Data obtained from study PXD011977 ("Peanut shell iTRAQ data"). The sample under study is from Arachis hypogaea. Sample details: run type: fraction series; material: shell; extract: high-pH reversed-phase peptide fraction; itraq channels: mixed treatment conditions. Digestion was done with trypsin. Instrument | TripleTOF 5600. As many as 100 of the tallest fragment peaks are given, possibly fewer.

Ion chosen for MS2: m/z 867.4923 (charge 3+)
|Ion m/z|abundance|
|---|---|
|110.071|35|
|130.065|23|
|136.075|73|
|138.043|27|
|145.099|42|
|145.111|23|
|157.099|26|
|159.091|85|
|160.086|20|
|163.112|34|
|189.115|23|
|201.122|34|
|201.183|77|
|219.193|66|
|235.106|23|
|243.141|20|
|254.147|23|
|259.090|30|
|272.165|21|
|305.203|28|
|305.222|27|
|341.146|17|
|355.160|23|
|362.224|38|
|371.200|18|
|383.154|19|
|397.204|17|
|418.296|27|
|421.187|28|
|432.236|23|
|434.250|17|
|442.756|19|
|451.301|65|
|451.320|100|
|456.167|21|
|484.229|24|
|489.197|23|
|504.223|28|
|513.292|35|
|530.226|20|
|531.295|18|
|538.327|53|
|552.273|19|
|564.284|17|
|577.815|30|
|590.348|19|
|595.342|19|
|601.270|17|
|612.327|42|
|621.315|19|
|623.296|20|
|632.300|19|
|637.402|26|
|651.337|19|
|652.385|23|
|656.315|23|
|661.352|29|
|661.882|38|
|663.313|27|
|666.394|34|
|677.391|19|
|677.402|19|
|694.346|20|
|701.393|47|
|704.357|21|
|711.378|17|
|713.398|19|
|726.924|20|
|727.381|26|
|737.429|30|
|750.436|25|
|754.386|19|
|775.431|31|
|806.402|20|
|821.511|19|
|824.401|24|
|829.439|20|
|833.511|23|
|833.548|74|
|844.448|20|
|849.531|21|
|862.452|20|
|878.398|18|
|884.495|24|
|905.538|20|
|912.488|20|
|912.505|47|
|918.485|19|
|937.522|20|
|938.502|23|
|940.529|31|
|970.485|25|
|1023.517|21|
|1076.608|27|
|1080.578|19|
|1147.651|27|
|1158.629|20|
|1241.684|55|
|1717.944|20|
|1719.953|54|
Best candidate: [+304.2054]-ELLDHLESVLANEPVSVK[+304.2054] (high)
PTMs: an iTRAQ 8-plex tag on the N-terminus and an iTRAQ 8-plex tag on K18
Elemental formula: C102[13C]14H194N28[15N]2O36
Calculated monoisotopic mass: 2599.4682 Da
Mass error: -5.1 ppm
From protein: alpha,alpha-trehalose-phosphate synthase (UDP-forming) (DS421_19g672170, A0A6B9VFY2)
Observed mass: 2599.455 Da
Order not fixed by the main ion series: L2-D4, V9-L10, N12-E13, P14-V15, S16-V17
Matched peaks: {"451.320": "y1", "833.548": "y5", "1241.684": "b8", "912.505": "b5", "612.327": "b8-H2O++", "513.292": "b6++", "110.071": "imm. H", "775.431": "b4", "577.815": "b7++", "1147.651": "y8", "1076.608": "y7", "637.402": "y3", "434.250": "b1"}